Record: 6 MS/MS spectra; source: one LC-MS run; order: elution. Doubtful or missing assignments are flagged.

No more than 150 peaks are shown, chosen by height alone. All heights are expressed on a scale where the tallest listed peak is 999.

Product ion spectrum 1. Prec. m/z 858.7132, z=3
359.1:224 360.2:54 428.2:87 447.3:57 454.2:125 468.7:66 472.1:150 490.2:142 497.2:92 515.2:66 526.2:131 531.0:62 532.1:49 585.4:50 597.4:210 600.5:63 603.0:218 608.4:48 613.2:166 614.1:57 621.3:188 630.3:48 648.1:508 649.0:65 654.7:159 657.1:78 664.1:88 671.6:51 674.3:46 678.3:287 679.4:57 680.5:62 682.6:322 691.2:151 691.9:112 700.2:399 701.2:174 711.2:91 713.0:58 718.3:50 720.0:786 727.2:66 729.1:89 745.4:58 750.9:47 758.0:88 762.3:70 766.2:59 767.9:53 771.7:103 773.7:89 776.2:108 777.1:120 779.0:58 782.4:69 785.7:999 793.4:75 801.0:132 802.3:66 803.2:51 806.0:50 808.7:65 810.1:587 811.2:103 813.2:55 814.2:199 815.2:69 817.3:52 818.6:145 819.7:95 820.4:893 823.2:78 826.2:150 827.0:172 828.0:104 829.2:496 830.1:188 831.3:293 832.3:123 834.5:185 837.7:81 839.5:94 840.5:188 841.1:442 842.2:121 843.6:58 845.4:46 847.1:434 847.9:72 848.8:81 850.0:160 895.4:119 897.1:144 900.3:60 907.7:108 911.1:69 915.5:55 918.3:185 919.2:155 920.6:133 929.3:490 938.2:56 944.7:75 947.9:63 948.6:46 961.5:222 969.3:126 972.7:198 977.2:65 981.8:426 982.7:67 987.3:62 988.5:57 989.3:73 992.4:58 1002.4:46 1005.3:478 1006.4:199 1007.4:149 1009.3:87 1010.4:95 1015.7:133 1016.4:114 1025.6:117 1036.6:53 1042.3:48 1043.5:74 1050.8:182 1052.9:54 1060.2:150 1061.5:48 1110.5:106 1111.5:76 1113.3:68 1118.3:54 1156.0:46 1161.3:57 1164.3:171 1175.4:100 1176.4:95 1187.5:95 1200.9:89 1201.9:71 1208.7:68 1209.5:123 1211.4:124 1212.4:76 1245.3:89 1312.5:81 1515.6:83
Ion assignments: 359.1 -> y3 | 526.2 -> y4 | 613.2 -> y5 | 700.2 -> y6 | 831.3 -> y7 | 918.3 -> y8 | 1005.3 -> y9 | 1118.3 -> y10 | 1175.4 -> y11 | 682.6 -> y13^2 | 841.1 -> y16^2 | 948.6 -> y18^2 | 793.4 -> b5 | 1009.3 -> b7 | 1110.5 -> b8 | 1211.4 -> b9 | 1312.5 -> b10 | 729.1 -> b12^2 | 785.7 -> b13^2 | 829.2 -> b14^2 | 981.8 -> b17^2 | 814.2 -> y7-NH3 | 820.4 -> y8-H3PO4 | 900.3 -> y8-H2O | 987.3 -> y9-H2O | 992.4 -> b7-NH3 | 720.0 -> b12-H2O^2 | 428.2 -> y4-H3PO4 or b2-NH3 | 776.2 -> b5-NH3 or b13-H2O^2 | 826.2 -> precursor-H3PO4^3 | 360.2 -> y3 isotope | 614.1 -> y5 isotope | 701.2 -> y6 isotope | 815.2 -> y7-NH3 isotope | 832.3 -> y7 isotope | 1006.4 -> y9 isotope | 1111.5 -> b8 isotope | 1212.4 -> b9 isotope
Top hit: (+229.16)-SQSFNTDTTTSGISSMSSS(+79.97)PSR - 85%; alternatively (+229.16)-SQSFNTDTTTSGISSMSSSPS(+79.97)R - 5%
PTMs: a TMT 6/10/11-plex tag on the N-terminus and phosphorylation on S19; Order not shown by the fragments: S1-F4, P20-R22

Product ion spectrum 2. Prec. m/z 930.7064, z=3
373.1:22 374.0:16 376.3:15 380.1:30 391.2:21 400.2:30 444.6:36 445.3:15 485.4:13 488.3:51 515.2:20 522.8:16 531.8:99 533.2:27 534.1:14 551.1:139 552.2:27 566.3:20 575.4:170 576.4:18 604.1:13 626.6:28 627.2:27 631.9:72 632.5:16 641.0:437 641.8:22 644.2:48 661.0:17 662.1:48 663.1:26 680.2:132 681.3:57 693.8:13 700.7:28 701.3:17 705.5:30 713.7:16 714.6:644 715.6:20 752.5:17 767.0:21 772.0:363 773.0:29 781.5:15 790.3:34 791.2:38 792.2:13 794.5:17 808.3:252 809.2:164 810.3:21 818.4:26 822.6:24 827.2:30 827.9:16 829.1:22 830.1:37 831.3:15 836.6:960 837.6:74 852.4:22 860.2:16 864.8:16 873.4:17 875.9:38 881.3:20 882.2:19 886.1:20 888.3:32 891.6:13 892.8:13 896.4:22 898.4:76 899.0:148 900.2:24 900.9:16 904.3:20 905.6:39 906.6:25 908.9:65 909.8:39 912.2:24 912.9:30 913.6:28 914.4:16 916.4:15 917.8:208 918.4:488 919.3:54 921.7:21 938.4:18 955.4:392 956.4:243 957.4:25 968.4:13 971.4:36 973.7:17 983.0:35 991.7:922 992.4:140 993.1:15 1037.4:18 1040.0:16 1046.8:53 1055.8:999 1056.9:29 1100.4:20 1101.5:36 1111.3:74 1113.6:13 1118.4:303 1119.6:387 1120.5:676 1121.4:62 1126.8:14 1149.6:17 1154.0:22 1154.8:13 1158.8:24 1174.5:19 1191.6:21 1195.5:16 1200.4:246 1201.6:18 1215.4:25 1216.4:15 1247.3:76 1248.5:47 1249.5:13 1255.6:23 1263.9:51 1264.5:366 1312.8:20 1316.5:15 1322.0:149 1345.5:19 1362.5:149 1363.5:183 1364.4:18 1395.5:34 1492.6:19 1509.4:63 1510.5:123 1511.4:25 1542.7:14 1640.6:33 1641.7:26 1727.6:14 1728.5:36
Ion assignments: 391.2 -> y3 | 551.1 -> y4 | 680.2 -> y5 | 808.3 -> y6 | 955.4 -> y7 | 1118.4 -> y8 | 1362.5 -> y10 | 1640.6 -> y12 | 531.8 -> b7^2 | 575.4 -> b8^2 | 641.0 -> b9^2 | 714.6 -> b10^2 | 772.0 -> b11^2 | 836.6 -> b12^2 | 917.8 -> b13^2 | 991.7 -> b14^2 | 1055.8 -> b15^2 | 1120.5 -> b16^2 | 1200.4 -> b17^2 | 1322.0 -> b19^2 | 373.1 -> y3-H2O | 533.2 -> y4-H2O | 790.3 -> y6-H2O | 899.0 -> y14-H2O^2 | 552.2 -> y4 isotope | 681.3 -> y5 isotope | 809.2 -> y6 isotope | 956.4 -> y7 isotope | 1641.7 -> y12 isotope
Top hit: (+229.16)-EREDESSSMFDEYFQEC(+57.02)QDE via the M+1 peak - 90%; alternatively (+229.16)-EREDESSSMFDEYFQ(+0.98)EC(+57.02)QDE - 5%
PTMs: a TMT 6/10/11-plex tag on the N-terminus and carbamidomethylation on C17; Order not shown by the fragments: E1-S7, Q18-D19

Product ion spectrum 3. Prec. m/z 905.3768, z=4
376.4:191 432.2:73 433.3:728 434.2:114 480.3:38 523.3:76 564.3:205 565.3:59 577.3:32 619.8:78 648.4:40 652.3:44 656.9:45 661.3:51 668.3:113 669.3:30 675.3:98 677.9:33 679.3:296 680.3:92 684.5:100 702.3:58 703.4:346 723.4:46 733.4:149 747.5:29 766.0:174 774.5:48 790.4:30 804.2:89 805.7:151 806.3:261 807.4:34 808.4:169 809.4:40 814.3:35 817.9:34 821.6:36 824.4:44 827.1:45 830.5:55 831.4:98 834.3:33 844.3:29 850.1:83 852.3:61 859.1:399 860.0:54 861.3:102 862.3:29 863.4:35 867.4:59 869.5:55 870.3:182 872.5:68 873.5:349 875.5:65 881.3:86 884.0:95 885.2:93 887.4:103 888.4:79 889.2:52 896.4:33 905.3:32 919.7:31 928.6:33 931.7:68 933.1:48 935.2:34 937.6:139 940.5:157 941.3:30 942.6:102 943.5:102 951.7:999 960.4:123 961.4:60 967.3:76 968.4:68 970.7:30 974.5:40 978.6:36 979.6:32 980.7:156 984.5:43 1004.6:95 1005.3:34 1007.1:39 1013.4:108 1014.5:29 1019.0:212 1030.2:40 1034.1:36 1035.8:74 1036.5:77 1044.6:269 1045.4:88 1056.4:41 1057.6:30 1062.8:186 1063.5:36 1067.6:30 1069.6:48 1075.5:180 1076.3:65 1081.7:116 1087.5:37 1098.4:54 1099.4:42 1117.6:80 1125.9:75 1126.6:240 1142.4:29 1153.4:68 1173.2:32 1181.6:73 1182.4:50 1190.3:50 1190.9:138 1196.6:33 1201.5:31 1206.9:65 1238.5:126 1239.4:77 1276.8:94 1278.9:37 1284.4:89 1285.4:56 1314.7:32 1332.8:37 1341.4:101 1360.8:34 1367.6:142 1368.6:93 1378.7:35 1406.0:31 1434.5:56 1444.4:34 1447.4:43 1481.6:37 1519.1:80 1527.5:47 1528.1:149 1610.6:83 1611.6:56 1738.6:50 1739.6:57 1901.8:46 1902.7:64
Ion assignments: 376.4 -> y1 | 433.3 -> y2 | 564.3 -> y3 | 679.3 -> y4 | 808.4 -> y5 | 937.6 -> y6 | 766.0 -> y11^2 | 859.1 -> y13^2 | 940.5 -> y14^2 | 1004.6 -> y15^2 | 480.3 -> b2 | 668.3 -> b4 | 831.4 -> b5 | 960.4 -> b6 | 1075.5 -> b7 | 1481.6 -> b10 | 1610.6 -> b11 | 1901.8 -> b13 | 951.7 -> b13^2 | 1044.6 -> b15^2 | 1276.8 -> b19^2 | 1341.4 -> b20^2 | 790.4 -> y5-H2O | 942.6 -> b13-H2O^2 | 684.5 -> y10^2 or b9^2 | 1190.9 -> y18^2 or b17^2 | 1238.5 -> y9 or b8 | 1367.6 -> y10 or b9 | 434.2 -> y2 isotope | 565.3 -> y3 isotope | 669.3 -> b4 isotope | 680.3 -> y4 isotope | 809.4 -> y5 isotope | 961.4 -> b6 isotope | 1076.3 -> b7 isotope | 1611.6 -> b11 isotope | 1902.7 -> b13 isotope
Top hit: (+229.16)-SYGMYEDYENEQYGEYEGDEEEDMGK(+229.16) via the M+1 peak - 65%; alternatively (+229.16)-SYGMYEDYEN(+0.98)EQYGEYEGDEEEDMGK(+229.16) - 25%

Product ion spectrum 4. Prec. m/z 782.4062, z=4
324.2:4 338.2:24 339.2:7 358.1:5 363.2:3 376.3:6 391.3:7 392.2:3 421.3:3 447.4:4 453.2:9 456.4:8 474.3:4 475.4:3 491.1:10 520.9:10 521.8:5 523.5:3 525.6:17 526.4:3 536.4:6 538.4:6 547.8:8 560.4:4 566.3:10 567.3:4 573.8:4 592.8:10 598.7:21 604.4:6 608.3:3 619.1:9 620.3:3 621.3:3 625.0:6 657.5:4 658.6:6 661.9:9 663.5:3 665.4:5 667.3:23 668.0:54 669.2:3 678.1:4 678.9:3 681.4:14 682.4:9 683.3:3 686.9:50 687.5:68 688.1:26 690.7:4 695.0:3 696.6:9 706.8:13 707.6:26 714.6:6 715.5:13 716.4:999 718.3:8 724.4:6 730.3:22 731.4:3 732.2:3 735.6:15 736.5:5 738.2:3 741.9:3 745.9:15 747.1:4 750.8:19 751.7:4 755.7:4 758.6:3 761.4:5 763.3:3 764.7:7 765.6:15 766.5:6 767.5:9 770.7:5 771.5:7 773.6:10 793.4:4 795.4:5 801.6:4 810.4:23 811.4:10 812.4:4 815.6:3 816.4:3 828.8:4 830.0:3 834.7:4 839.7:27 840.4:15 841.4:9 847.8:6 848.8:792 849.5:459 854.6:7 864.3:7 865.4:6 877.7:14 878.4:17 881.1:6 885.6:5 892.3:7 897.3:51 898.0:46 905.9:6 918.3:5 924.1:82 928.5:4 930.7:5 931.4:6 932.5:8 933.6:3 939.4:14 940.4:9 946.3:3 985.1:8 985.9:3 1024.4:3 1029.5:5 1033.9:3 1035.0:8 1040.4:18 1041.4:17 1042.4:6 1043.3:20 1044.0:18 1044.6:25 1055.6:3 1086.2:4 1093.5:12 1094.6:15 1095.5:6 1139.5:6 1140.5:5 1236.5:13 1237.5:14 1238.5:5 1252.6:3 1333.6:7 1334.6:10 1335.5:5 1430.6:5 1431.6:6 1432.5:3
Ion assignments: 338.2 -> y2 | 810.4 -> y6 | 667.3 -> y11^2 | 686.9 -> b10^2 | 848.8 -> b13^2 | 897.3 -> b14^2 | 839.7 -> b13-H2O^2 | 811.4 -> y6 isotope
Top hit: (+229.16)-ILPPDQRPPEPPEPPPVTEEDLDYR via the M+1 peak - 98%
PTMs: a TMT 6/10/11-plex tag on the N-terminus; Order not shown by the fragments: I1-E10, P11-E13, P15-E19, E20-D23, Y24-R25

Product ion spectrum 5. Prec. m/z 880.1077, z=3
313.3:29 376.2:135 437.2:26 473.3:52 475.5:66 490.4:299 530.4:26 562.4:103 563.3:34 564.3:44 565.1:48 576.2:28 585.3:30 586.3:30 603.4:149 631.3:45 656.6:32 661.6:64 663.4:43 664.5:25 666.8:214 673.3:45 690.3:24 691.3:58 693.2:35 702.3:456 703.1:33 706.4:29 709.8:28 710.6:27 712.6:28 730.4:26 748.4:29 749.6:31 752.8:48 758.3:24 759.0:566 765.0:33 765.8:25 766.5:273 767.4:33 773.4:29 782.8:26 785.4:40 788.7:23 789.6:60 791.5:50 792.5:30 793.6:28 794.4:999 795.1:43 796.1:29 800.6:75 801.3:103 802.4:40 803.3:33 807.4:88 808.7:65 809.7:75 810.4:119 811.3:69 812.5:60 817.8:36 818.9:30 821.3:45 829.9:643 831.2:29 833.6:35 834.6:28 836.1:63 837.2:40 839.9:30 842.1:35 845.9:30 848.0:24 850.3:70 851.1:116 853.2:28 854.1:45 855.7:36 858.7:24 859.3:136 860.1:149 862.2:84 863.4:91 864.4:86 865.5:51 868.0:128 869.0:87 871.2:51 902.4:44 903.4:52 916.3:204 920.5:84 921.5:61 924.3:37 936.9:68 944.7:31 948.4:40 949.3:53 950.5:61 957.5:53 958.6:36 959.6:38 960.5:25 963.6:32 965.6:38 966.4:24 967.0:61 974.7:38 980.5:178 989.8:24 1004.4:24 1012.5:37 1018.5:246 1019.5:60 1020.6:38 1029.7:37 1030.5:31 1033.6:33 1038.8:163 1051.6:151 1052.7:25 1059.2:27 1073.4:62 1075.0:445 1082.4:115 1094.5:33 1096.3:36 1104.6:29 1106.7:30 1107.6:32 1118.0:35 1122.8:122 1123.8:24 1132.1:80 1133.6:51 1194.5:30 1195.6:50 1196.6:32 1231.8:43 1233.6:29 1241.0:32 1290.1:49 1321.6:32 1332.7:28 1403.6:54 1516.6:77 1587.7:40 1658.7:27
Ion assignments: 376.2 -> y1 | 490.4 -> y2 | 603.4 -> y3 | 766.5 -> y4 | 980.5 -> y6 | 1051.6 -> y7 | 1122.8 -> y8 | 576.2 -> b3 | 691.3 -> b4 | 903.4 -> b6 | 1004.4 -> b7 | 1133.6 -> b8 | 1332.7 -> b10 | 666.8 -> b10^2 | 1403.6 -> b11 | 702.3 -> b11^2 | 1516.6 -> b12 | 759.0 -> b12^2 | 1587.7 -> b13 | 794.4 -> b13^2 | 1658.7 -> b14 | 829.9 -> b14^2 | 1018.5 -> b17^2 | 1075.0 -> b18^2 | 1033.6 -> y7-H2O | 673.3 -> b4-H2O | 767.4 -> y4 isotope | 1052.7 -> y7 isotope | 1123.8 -> y8 isotope
Top hit: (+229.16)-AC(+57.02)DDPDTEQAALAAVDYINK(+229.16) - 99%
PTMs: a TMT 6/10/11-plex tag on the N-terminus, carbamidomethylation on C2 and a TMT 6/10/11-plex tag on K20; Order not shown by the fragments: A1-D3, P5-D6, Q9-A10, V15-D16

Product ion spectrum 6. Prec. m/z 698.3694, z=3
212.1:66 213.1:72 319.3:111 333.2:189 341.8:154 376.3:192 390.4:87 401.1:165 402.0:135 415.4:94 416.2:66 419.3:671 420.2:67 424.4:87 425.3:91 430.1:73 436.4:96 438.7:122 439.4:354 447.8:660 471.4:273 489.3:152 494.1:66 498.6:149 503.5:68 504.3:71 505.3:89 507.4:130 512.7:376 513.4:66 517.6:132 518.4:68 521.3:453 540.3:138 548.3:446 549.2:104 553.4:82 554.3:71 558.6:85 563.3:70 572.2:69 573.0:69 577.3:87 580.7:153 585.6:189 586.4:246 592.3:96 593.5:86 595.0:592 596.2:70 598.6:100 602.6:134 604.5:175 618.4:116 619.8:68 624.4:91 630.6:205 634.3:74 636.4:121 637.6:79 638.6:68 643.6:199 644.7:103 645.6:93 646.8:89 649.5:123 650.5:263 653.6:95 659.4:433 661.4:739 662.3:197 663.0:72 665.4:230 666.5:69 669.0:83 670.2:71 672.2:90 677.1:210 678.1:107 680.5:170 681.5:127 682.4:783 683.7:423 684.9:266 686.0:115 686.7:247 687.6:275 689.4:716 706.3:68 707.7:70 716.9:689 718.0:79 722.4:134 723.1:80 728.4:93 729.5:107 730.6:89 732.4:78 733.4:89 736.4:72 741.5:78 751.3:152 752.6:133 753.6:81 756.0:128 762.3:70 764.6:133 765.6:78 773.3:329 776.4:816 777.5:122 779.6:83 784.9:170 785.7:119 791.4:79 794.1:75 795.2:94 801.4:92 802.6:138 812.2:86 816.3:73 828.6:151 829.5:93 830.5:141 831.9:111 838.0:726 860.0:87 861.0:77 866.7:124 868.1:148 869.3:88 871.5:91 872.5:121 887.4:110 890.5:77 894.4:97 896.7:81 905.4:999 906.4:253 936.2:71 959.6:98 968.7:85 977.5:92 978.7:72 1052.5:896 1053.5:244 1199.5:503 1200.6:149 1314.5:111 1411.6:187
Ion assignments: 419.3 -> y3 | 548.3 -> y4 | 661.4 -> y5 | 776.4 -> y6 | 905.4 -> y7 | 1052.5 -> y8 | 1199.5 -> y9 | 1314.5 -> y10 | 1411.6 -> y11 | 706.3 -> y11^2 | 471.4 -> b2 | 682.4 -> b4 | 341.8 -> b4^2 | 779.6 -> b5 | 390.4 -> b5^2 | 894.4 -> b6 | 447.8 -> b6^2 | 521.3 -> b7^2 | 595.0 -> b8^2 | 659.4 -> b9^2 | 716.9 -> b10^2 | 773.3 -> b11^2 | 838.0 -> b12^2 | 665.4 -> b4-NH3 | 420.2 -> y3 isotope | 549.2 -> y4 isotope | 662.3 -> y5 isotope | 666.5 -> b4-NH3 isotope | 777.5 -> y6 isotope | 906.4 -> y7 isotope | 1053.5 -> y8 isotope | 1200.6 -> y9 isotope
Top hit: (+229.16)-KIPNPDFFEDLEPFR - 95%
PTMs: a TMT 6/10/11-plex tag on the N-terminus; Order not shown by the fragments: K1-I2, P3-N4, P13-R15

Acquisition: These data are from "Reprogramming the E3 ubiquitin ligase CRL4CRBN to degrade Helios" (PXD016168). Species of origin: Homo sapiens. The sample: run type: fraction series; strain: Jurkat; material: cells; health: T-cell acute lymphoblastic leukemia cell line; time: 4 hours; tmt channels: vehicle (DMSO) x3, ALV1 1 µM, ALV2 1 µM; fraction: 1. Proteins were subjected to digestion with trypsin. Mass spectrometer: Orbitrap Fusion Lumos. Fragmentation method: CID. Fragments were measured at unit resolution, so match them within 0.5 m/z.